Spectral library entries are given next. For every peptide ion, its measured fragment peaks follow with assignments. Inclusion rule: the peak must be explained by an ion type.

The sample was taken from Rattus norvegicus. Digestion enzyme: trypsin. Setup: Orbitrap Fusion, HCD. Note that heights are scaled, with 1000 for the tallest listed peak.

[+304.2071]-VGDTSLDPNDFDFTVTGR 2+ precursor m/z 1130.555
120.081 ... 51 (imm F); 158.092 ... 61 (y1-NH3); 175.119 ... 229 (y1); 212.103 ... 73 (int. PN); 215.114 ... 62 (y2-NH3); 232.141 ... 80 (y2); 305.214 ... 461 (cleaved tag); 316.161 ... 64 (y3-NH3)
327.130 ... 108 (int. DPN); 333.188 ... 123 (y3); 376.288 ... 417 (a1); 404.283 ... 589 (b1); 432.256 ... 108 (y4); 461.304 ... 107 (b2); 533.303 ... 108 (y5); 576.331 ... 554 (b3)
589.225 ... 160 (int. PNDFD); 677.379 ... 151 (b4); 680.372 ... 943 (y6); 764.410 ... 119 (b5); 795.397 ... 64 (y7); 877.496 ... 101 (b6); 942.466 ... 503 (y8); 992.521 ... 562 (b7)
1057.495 ... 53 (y9); 1122.049 ... 61 (prec-NH3++); 1251.565 ... 88 (y11-NH3); 1268.589 ... 1000 (y11)
Conf.: very high, 99%

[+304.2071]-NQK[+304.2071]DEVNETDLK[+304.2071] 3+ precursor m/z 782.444
305.214 ... 547 (cleaved tag); 419.257 ... 263 (b1); 451.320 ... 1000 (y1); 490.312 ... 114 (b3++); 539.314 ... 93 (b4-NH3++); 547.316 ... 138 (b2); 547.826 ... 507 (b4++); 564.404 ... 688 (y2)
612.347 ... 426 (b5++); 661.881 ... 104 (b6++); 679.430 ... 222 (y3); 718.902 ... 203 (b7++); 776.440 ... 79 (prec-H2O+++); 776.767 ... 159 (prec-NH3+++); 780.478 ... 210 (y4); 833.948 ... 87 (b9++)
891.461 ... 416 (b10++); 909.519 ... 169 (y5); 1023.563 ... 343 (y6); 1251.677 ... 148 (y8); 1366.695 ... 88 (y9)
Conf.: very high, 99%

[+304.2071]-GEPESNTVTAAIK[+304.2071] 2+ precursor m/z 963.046
199.108 ... 34 (int. EP-CO); 227.102 ... 48 (int. EP); 305.214 ... 223 (cleaved tag); 314.135 ... 38 (int. PES); 362.236 ... 267 (b1); 428.178 ... 41 (int. PESN); 451.320 ... 962 (y1); 463.283 ... 311 (a2)
491.278 ... 1000 (b2); 529.226 ... 30 (int. PESNT); 564.403 ... 396 (y2); 628.294 ... 32 (int. PESNTV); 635.440 ... 388 (y3); 689.378 ... 95 (a4); 706.477 ... 228 (y4); 717.373 ... 214 (b4)
804.404 ... 91 (b5); 807.525 ... 269 (y5); 890.455 ... 33 (a6); 891.453 ... 36 (a6 iso1); 906.594 ... 88 (y6); 918.447 ... 99 (b6); 919.450 ... 109 (b6 iso1); 954.539 ... 89 (prec-NH3++)
991.500 ... 36 (a7); 1001.485 ... 61 (b7-H2O); 1007.640 ... 48 (y7); 1019.495 ... 171 (b7); 1118.562 ... 134 (b8); 1119.568 ... 157 (b8 iso1); 1121.682 ... 35 (y8); 1122.683 ... 36 (y8 iso1)
1219.614 ... 65 (b9); 1272.636 ... 45 (b10-H2O); 1290.645 ... 70 (b10); 1361.682 ... 78 (b11); 1434.809 ... 89 (y11); 1435.813 ... 144 (y11 iso1)
Conf.: very high, 99%